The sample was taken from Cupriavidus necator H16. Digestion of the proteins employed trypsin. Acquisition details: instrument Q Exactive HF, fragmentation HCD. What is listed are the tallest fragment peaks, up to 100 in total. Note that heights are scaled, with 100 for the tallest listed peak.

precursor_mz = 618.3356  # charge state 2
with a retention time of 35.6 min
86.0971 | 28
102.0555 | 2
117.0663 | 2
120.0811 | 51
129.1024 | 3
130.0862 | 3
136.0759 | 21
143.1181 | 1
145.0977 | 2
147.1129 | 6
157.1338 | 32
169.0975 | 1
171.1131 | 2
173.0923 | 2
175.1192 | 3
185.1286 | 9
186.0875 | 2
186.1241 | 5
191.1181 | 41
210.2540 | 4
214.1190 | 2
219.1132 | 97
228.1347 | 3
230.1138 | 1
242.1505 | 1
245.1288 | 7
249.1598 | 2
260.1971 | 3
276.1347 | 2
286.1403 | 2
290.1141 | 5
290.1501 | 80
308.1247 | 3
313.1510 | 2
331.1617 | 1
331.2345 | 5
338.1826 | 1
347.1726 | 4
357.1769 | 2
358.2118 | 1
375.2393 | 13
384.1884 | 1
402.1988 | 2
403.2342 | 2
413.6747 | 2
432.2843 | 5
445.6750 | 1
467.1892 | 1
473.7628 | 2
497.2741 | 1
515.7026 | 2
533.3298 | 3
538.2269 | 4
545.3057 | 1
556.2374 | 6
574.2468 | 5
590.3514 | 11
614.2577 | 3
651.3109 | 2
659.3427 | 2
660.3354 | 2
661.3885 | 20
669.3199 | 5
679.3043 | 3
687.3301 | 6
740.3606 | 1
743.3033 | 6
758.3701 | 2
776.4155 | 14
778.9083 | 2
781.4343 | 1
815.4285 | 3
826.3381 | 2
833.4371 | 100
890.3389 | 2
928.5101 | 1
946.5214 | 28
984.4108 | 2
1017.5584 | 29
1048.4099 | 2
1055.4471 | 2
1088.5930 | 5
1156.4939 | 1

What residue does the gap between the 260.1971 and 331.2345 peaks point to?
Observed 71.0374, residue mass 71.0371, matched to alanine (A).

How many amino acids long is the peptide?
Length: 13 residues.

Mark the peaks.
147.11 [y1+ +K], 260.20 [y2+ +I], 331.23 [y3+ +A], 432.28 [y4+ +T], 533.33 [y5+ +T], 590.35 [y6+ +G], 661.39 [y7+ +A], 776.42 [y8+ +D], 833.44 [y9+ +G], 946.52 [y10+ +I], 473.76 [y10++], 1017.56 [y11+ +A], 1088.59 [y12+ +A], 219.11 [b2+ +FA], 290.15 [b3+ +A], 403.23 [b4+ +I], 129.10 [y1-H2O+], 130.09 [y1-NH3+], 815.43 [y9-H2O+], 928.51 [y10-H2O+], 191.12 [a2+], 375.24 [a4+], 143.12 [IG-CO internal], 145.10 [TA-CO internal], 157.13 [AI-CO internal], 171.11 [IG internal], 173.09 [TA internal], 185.13 [AI internal], 230.11 [AGT internal], 242.15 [AIG internal], 286.14 [IGD internal], 331.16 [AGTT internal], 357.18 [AIGD internal], 86.10 [immonium L/I], 120.08 [immonium F]

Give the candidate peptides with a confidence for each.
FAAIGDAGTTAIK
Estimated confidence: 99%
Probably co-isolated: GSYLNVTAGTM[Oxidation]EEM[Oxidation]YR (3+, m/z 618.61): 175.12 [y1+], 308.12 [b3+], 338.18 [y2+], 614.26 [y4+], 743.30 [y5+], 890.34 [y6+], 1048.41 [y8+]